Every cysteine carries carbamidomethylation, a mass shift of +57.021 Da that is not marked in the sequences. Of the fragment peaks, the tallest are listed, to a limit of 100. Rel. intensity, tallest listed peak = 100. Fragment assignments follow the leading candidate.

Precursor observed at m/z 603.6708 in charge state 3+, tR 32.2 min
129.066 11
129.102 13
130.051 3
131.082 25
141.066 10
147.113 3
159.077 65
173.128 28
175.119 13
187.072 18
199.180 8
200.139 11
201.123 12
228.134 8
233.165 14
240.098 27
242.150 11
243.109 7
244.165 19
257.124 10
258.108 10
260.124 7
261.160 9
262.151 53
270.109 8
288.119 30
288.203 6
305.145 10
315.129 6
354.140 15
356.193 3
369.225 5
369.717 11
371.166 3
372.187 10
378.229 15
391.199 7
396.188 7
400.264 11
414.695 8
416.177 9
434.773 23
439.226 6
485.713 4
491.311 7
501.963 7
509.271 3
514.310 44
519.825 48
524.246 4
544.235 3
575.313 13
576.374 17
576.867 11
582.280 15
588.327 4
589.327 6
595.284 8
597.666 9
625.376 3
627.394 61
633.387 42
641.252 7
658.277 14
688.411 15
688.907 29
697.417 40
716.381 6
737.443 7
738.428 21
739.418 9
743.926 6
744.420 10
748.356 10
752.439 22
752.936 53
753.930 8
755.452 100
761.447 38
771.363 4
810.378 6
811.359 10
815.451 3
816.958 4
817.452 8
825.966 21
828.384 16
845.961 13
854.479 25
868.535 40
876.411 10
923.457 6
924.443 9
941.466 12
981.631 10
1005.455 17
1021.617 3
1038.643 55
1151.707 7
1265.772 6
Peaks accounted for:
147.113,y(1)
244.165,y(2)
400.264,y(3)
514.310,y(4)
627.394,y(5)
755.452,y(6)
378.229,y(6)(2+)
868.535,y(7)
434.773,y(7)(2+)
491.311,y(8)(2+)
1038.643,y(9)
519.825,y(9)(2+)
1265.772,y(11)
633.387,y(11)(2+)
697.417,y(12)(2+)
761.447,y(13)(2+)
825.966,y(14)(2+)
854.479,y(15)(2+)
159.077,b(2)
288.119,b(3)
416.177,b(4)
544.235,b(5)
658.277,b(6)
771.363,b(7)
828.384,b(8)
941.466,b(9)
129.102,y(1)-H2O
738.428,y(6)-NH3
369.717,y(6)-NH3(2+)
1021.617,y(9)-NH3
688.907,y(12)-NH3(2+)
752.936,y(13)-NH3(2+)
816.958,y(14)-H2O(2+)
817.452,y(14)-NH3(2+)
845.961,y(15)-NH3(2+)
141.066,b(2)-H2O
270.109,b(3)-H2O
641.252,b(6)-NH3
810.378,b(8)-H2O
811.359,b(8)-NH3
923.457,b(9)-H2O
924.443,b(9)-NH3
131.082,a(2)
260.124,a(3)
597.666,prec-H2O(3+)
187.072,int(GE)
200.139,int(NI-CO)
228.134,int(NI)
240.098,int(EQ-H2O)
242.150,int(IQ)
243.109,int(QN)
257.124,int(QQ)
258.108,int(EQ)
315.129,int(GEQ)
356.193,int(QNI)
371.166,int(QQN)
Matches:
1. TGEQQNIGLIQLNRPK 99%
Modifications: none
Chemical formula: C77H133N25O25
Calculated monoisotopic mass: 1807.9904 Da
Precursor mass error: +0.1 ppm
Matched intensity: 71%
Bonds covered: 15 of 15
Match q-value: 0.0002
Protein's organism: Psylliodes chrysocephalus
Order not fixed by the main ion series: none

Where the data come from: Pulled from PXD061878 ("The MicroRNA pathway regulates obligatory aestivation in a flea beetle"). Sample: Psylliodes chrysocephalus. The sample: material: whole body, adult females (pool of 4). The protease here was trypsin. Note that the data were acquired on Q Exactive with HCD fragmentation.